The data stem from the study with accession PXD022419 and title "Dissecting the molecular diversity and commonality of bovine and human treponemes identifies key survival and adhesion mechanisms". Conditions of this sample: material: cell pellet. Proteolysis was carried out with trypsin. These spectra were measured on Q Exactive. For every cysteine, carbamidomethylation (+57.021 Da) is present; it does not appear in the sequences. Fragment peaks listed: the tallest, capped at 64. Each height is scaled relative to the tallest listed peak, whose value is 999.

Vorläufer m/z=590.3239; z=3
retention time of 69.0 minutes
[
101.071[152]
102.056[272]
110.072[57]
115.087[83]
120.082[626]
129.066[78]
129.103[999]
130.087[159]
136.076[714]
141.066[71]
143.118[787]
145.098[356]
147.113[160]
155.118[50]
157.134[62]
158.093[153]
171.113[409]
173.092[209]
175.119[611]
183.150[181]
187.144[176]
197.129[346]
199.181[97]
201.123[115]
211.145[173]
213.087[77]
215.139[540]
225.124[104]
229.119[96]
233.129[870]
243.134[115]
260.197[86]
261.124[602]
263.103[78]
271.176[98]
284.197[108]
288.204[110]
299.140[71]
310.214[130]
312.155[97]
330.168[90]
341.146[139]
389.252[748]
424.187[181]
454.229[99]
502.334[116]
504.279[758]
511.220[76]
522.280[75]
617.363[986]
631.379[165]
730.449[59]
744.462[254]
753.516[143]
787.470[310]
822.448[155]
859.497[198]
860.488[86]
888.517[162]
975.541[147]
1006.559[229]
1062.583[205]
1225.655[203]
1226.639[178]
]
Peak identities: y1 175.119, y2 288.204, y3 389.252, y4 504.279, y5 617.363, y6 730.449, y7 787.470, y8 888.517, y9 975.541, y10 1062.583, y11 1225.655, b2 171.113, b3 284.197, y1-NH3 158.093, y2-NH3 271.176, a2 143.118, int. LP-CO 183.150, int. TL-CO 187.144, int. TL-H2O 197.129, int. ID-CO 201.123, int. LP 211.145, int. TL 215.139, int. ID 229.119, int. PY-CO 233.129, int. PY 261.124, int. IDT-H2O 312.155, int. IDT 330.168, int. PYY 424.187, int. PYYS 511.220, immonium Y 136.076
Shortlist:
* GLLPYYSSTGIIDTLR (0.99)
Elemental formula: C81H129N19O25; Theoretical neutral mass: 1767.9407 Da; Precursor mass error: +5.2 ppm; Intensity explained: 63%; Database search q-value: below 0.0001; Precursor neutral mass: 1767.950 Da
Likely interfering peptide: TAFDIETLLR, charge 2, m/z 589.83; its peaks: b2 173.092, y4 502.334, y5 631.379, y6 744.462, y7 859.497, y8 1006.559